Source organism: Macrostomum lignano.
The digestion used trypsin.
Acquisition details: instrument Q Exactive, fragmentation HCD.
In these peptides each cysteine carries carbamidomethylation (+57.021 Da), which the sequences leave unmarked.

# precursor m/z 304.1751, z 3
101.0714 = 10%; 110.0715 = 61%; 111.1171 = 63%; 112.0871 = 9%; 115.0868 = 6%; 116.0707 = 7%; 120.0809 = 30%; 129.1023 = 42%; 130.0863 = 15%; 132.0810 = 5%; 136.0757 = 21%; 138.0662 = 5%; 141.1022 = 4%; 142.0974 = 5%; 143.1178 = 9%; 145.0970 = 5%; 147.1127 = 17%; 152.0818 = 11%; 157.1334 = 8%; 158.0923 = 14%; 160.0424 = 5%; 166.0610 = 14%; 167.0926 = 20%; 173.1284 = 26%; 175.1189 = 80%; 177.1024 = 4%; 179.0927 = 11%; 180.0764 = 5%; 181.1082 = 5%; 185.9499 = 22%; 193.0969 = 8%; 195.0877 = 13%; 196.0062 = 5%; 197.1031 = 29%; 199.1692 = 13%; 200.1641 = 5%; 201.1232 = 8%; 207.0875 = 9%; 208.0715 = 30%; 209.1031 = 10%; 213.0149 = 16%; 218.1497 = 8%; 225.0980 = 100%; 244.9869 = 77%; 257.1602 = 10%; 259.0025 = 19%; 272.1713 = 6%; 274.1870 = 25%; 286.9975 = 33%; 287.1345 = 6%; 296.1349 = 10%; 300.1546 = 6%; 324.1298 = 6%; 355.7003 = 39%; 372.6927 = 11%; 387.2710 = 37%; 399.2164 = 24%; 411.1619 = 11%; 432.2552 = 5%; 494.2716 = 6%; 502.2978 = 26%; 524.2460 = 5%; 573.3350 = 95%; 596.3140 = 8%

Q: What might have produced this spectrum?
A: LSHADIVR - 0.99

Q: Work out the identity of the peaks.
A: 110.0715 [imm H]; 112.0871 [imm R-NH3]; 158.0923 [y1-NH3]; 173.1284 [a2]; 175.1189 [y1]; 201.1232 [b2]; 257.1602 [y2-NH3]; 274.1870 [y2]; 296.1349 [SHA internal]; 300.1546 [ADI internal]; 324.1298 [HAD internal]; 355.7003 [y6++]; 387.2710 [y3]; 399.2164 [y7++]; 411.1619 [SHAD internal]; 502.2978 [y4]; 524.2460 [b5]; 573.3350 [y5]

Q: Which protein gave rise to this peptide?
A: CUB domain-containing protein (BOX15_Mlig033186g2, A0A267H3Z2), residues 1920 to 1927 (not unique: other genes encoding it, 7).